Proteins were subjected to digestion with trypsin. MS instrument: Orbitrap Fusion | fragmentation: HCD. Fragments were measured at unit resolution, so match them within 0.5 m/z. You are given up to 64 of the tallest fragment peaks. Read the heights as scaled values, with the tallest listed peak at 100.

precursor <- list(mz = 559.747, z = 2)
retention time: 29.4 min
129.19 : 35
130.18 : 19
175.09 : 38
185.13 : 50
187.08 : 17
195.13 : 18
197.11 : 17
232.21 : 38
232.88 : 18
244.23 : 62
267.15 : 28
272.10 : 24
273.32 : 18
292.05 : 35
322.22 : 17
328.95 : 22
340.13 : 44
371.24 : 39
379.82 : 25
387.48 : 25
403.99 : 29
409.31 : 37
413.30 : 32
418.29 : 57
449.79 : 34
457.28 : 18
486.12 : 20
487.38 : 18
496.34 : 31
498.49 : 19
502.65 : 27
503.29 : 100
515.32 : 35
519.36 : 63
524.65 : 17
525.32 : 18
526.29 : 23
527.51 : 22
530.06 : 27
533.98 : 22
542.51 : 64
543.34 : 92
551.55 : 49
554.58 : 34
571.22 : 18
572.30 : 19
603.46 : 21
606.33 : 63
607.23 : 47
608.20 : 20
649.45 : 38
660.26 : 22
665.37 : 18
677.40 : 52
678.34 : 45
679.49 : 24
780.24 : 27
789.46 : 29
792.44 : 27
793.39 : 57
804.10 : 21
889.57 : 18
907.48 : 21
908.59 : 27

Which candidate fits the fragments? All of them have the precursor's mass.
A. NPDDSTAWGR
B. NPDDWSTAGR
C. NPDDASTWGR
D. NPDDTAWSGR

Best fit: C
Matched b and y ions by option: 7 for A, 7 for B, 9 for C and 7 for D.

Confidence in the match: 99%
Interpreted peaks:
175.09: y1
232.21: y2
418.29: y3
519.36: y4
606.33: y5
677.40: y6
792.44: y7
907.48: y8
195.13: b2-NH3
572.30: a6